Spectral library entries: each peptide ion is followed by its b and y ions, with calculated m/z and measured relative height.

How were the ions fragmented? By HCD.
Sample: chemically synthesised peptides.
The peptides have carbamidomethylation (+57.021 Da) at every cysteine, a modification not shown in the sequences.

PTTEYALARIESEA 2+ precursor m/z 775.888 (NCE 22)
BEGIN PEAKS
199.11,0.03 = b2
219.10,0.01 = y2
300.16,0.01 = b3
306.13,0.03 = y3
429.20,0.03 = b4
435.17,0.01 = y4
502.26,0.01 = b9(2+)
548.26,0.01 = y5
558.81,0.01 = b10(2+)
592.26,0.03 = b5
623.33,0.05 = b11(2+)
663.30,0.02 = b6
666.84,0.03 = b12(2+)
676.84,0.01 = y12(2+)
704.36,0.03 = y6
727.36,0.01 = y13(2+)
731.36,0.11 = b13(2+)
775.39,0.24 = y7
776.38,1.00 = b7
847.42,0.01 = b8
888.48,0.04 = y8
959.52,0.05 = y9
1003.52,0.02 = b9
1116.60,0.02 = b10
1122.58,0.04 = y10
1245.65,0.04 = b11
1251.62,0.01 = y11
1332.68,0.01 = b12
1352.67,0.02 = y12
1453.72,0.01 = y13
END PEAKS

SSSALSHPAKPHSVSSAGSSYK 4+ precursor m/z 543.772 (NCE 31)
BEGIN PEAKS
147.11,0.06 = y1
175.07,0.29 = b2
262.10,0.01 = b3
310.18,0.03 = y2
333.14,0.01 = b4
397.21,0.02 = y3
484.24,0.01 = y4
501.59,0.08 = y15(3+)
541.26,0.07 = y5
547.28,0.08 = y16(3+)
576.29,0.10 = y17(3+)
603.79,0.05 = y12(2+)
612.30,0.03 = y6
613.98,0.21 = y18(3+)
637.66,0.25 = y19(3+)
666.67,1.00 = y20(3+)
667.84,0.02 = y13(2+)
693.86,0.01 = b14(2+)
695.68,0.25 = y21(3+)
699.33,0.10 = y7
703.36,0.03 = y14(2+)
751.88,0.39 = y15(2+)
786.36,0.12 = y8
820.41,0.04 = y16(2+)
844.92,0.02 = b18(2+)
863.93,0.04 = y17(2+)
885.43,0.04 = y9
972.46,0.06 = y10
1206.57,0.03 = y12
END PEAKS

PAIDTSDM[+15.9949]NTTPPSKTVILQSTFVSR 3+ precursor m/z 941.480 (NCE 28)
BEGIN PEAKS
169.10,0.46 = b2
175.12,0.03 = y1
262.15,0.04 = y2
282.18,0.15 = b3
361.22,0.02 = y3
397.21,0.22 = b4
498.26,0.05 = b5
508.29,0.02 = y4
585.29,0.02 = b6
609.34,0.04 = y5
689.91,0.03 = y12(2+)
696.37,0.14 = y6
700.31,0.07 = b7
733.42,0.01 = y13(2+)
781.95,0.05 = y14(2+)
824.43,0.23 = y7
830.48,1.00 = y15(2+)
837.39,0.04 = b16(2+)
847.35,0.01 = b8
881.00,0.09 = y16(2+)
886.92,0.05 = b17(2+)
931.52,0.02 = y17(2+)
937.51,0.28 = y8
961.39,0.03 = b9
988.54,0.04 = y18(2+)
1050.59,0.25 = y9
1062.06,0.07 = y19(2+)
1064.04,0.01 = b20(2+)
1119.58,0.05 = y20(2+)
1149.66,0.09 = y10
1163.09,0.12 = y21(2+)
1213.62,0.15 = y22(2+)
1250.71,0.12 = y11
1271.13,0.21 = y23(2+)
1327.67,0.13 = y24(2+)
1363.19,0.06 = y25(2+)
1378.81,0.01 = y12
1465.84,0.02 = y13
1562.89,0.04 = y14
1659.94,0.11 = y15
END PEAKS

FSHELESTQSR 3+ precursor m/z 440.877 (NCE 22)
BEGIN PEAKS
175.12,0.08 = y1
195.61,0.04 = y3(2+)
246.13,0.30 = y4(2+)
262.15,0.36 = y2
289.65,0.24 = y5(2+)
307.65,0.10 = b5(2+)
372.17,0.53 = b3
372.17,0.53 = b6(2+)
390.21,0.82 = y3
415.69,0.22 = b7(2+)
466.21,0.05 = b8(2+)
491.26,0.52 = y4
501.21,0.15 = b4
543.76,0.04 = y9(2+)
578.29,1.00 = y5
587.28,0.15 = y10(2+)
614.29,0.25 = b5
707.33,0.10 = y6
743.34,0.29 = b6
830.37,0.11 = b7
END PEAKS

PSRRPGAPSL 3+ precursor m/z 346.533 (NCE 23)
BEGIN PEAKS
132.10,0.14 = y1
185.09,0.01 = b2
219.13,0.01 = y2
249.15,0.01 = b4(2+)
326.19,0.01 = b6(2+)
341.19,0.01 = b3
361.71,0.31 = b7(2+)
410.23,0.02 = b8(2+)
453.75,1.00 = b9(2+)
470.77,0.01 = y9(2+)
497.29,0.01 = b4
END PEAKS